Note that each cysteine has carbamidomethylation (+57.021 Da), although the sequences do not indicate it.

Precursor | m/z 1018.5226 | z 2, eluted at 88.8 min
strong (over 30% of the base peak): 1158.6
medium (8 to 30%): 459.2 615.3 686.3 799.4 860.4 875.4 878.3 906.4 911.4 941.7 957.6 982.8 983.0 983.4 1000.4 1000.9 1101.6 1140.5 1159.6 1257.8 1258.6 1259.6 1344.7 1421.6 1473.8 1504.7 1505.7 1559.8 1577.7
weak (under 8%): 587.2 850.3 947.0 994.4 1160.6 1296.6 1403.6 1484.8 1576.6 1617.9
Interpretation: VDGFICSVGSGGTLAGVAAGLK
Match confidence: 99%
Mods: only the fixed ones | Elemental formula: C88H146N24O29S | Calculated mass: 2035.0408 Da | Mass error: -5.0 ppm | Matched intensity: 67% | Bond coverage: 12 of 21 | Observed mass: 2035.031 Da
Fragment ions: 459.2 is y5, 615.3 is y7, 686.3 is y8, 799.4 is y9, 850.3 is a8, 860.4 is b8-H2O, 878.3 is b8, 911.4 is y20 2+, 957.6 is y11, 994.4 is a10, 1101.6 is y13, 1140.5 is y14-H2O, 1158.6 is y14, 1159.6 is y14 M+1, 1257.8 is y15, 1258.6 is y15 M+1, 1344.7 is y16, 1403.6 is b15-H2O, 1421.6 is b15, 1504.7 is y17, 1505.7 is y17 M+1, 1577.7 is b17, 1617.9 is y18

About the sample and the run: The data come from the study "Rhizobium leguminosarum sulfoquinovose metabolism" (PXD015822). Source species: Rhizobium cf. leguminosarum. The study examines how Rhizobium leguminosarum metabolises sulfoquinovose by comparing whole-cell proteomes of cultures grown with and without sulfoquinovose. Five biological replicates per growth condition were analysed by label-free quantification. Sample conditions: material: whole cell lysate; treatment: sulfoquinovose. Peptides were produced with trypsin as the protease. The fragmentation method was CID, and the measurements were made on LTQ Orbitrap Elite. Expect fragment mass errors of up to 0.5 m/z.